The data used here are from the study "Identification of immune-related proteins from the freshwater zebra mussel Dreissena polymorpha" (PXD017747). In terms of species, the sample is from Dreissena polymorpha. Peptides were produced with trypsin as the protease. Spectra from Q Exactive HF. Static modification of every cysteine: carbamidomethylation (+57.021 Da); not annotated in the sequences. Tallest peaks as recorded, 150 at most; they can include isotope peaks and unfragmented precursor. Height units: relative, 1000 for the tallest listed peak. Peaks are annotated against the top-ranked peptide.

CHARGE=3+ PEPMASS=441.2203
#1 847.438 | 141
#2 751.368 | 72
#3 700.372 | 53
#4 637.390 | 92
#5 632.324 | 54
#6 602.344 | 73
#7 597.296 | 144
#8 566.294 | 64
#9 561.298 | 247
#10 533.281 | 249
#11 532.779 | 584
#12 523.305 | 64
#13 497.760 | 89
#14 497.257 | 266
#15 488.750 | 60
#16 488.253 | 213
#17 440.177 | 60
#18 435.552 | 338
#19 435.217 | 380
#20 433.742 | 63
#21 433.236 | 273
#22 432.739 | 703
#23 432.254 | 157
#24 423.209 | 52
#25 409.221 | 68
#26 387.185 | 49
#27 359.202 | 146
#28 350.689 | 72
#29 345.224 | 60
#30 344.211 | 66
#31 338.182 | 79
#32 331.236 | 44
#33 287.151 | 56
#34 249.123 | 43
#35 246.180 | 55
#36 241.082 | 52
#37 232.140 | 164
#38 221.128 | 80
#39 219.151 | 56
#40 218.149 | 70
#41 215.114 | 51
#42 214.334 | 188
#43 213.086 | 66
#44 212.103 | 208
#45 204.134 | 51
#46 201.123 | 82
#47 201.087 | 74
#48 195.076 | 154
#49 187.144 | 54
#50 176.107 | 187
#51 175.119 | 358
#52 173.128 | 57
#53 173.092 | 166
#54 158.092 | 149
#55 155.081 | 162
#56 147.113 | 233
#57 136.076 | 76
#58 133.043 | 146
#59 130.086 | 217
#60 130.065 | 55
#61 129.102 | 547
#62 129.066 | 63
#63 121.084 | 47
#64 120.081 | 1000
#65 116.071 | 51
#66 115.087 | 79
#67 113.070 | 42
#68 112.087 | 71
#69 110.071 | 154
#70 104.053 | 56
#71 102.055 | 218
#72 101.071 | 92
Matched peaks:
120.08: F immonium
432.74: y7(2+)
532.78: y9(2+)
435.22: prec-18(3+)
175.12: y1
435.55: prec-18(3+) 13C
497.26: y8(2+)
533.28: y9(2+) 13C
561.30: y5
102.06: E immonium
488.25: y8-18(2+)
173.09: int EA-28
232.14: y2
432.25: y4
158.09: y1-17
359.20: y6(2+)
597.30: y10(2+)
847.44: y7-17
101.07: a1
497.76: y8(2+) 13C
201.12: int SI
201.09: int EA
350.69: y6-17(2+)
112.09: R-17 immonium
345.22: y3
173.13: int SI-28
700.37: y6-17
241.08: b2-17
215.11: y2-17
387.19: int ESIG
121.08: F immonium 13C
Best match: QEAEFRESIGR
How sure: 99%
Modifications: none | Elemental formula: C55H88N18O20 | Calculated mass: 1320.6422 Da | Precursor error: -2.4 ppm | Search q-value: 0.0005 | Source protein: Thymosin beta (DPMN_113171, A0A9D4KH13) | Location: 109-119 | Taxon: Dreissena polymorpha | Precursor neutral mass: 1320.639 Da | Order taken from the database: none